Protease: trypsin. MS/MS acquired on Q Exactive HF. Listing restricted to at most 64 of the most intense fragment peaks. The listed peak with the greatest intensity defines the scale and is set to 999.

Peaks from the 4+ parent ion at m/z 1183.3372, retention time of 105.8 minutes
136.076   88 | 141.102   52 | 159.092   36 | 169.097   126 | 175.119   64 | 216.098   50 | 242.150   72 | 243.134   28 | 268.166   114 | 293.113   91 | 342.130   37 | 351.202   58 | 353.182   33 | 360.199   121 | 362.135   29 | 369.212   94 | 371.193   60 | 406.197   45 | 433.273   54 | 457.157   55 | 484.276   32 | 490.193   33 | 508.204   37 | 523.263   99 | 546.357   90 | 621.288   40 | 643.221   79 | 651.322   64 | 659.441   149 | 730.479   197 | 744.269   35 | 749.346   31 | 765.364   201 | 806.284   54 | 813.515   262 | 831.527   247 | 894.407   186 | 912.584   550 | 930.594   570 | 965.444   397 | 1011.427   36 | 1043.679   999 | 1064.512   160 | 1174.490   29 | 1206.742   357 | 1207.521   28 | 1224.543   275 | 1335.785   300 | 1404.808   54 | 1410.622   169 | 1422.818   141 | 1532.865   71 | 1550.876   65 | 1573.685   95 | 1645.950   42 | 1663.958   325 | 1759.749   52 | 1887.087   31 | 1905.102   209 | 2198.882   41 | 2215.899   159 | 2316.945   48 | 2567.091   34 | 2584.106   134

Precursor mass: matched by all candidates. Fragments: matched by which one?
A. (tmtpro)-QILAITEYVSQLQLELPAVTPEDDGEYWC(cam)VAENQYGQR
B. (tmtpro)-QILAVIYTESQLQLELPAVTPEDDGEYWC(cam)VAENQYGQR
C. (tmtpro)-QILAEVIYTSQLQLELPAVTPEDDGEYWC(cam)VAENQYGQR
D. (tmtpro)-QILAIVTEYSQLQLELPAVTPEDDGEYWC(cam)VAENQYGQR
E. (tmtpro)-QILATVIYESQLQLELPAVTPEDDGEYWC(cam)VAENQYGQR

Candidate E.

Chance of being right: 99%
Interpreted peaks:
136.076,imm. Y
141.102,internal-PA-CO
159.092,imm. W
169.097,internal-PA
175.119,y1
216.098,internal-SQ
242.150,internal-QL
243.134,internal-LE
268.166,internal-PAV
293.113,internal-YE
342.130,internal-PED
353.182,internal-QLE-H2O
360.199,y3
369.212,internal-PAVT
371.193,internal-QLE
406.197,internal-IYE
433.273,b1
457.157,internal-PEDD
484.276,internal-LQLE
508.204,internal-YESQ
523.263,y4
546.357,b2
643.221,internal-PEDDGE
651.322,y5
659.441,b3
730.479,b4
765.364,y6
813.515,b5-H2O
831.527,b5
894.407,y7
912.584,b6-H2O
930.594,b6
965.444,y8
1043.679,b7
1064.512,y9
1206.742,b8
1207.521,y10-NH3
1224.543,y10
1335.785,b9
1404.808,b10-H2O
1410.622,y11
1422.818,b10
1532.865,b11-H2O
1550.876,b11
1573.685,y12
1645.950,b12-H2O
1663.958,b12
1759.749,y14
1887.087,b14-H2O
1905.102,b14
2198.882,y18-NH3
2215.899,y18
2316.945,y19
2567.091,y22-NH3
2584.106,y22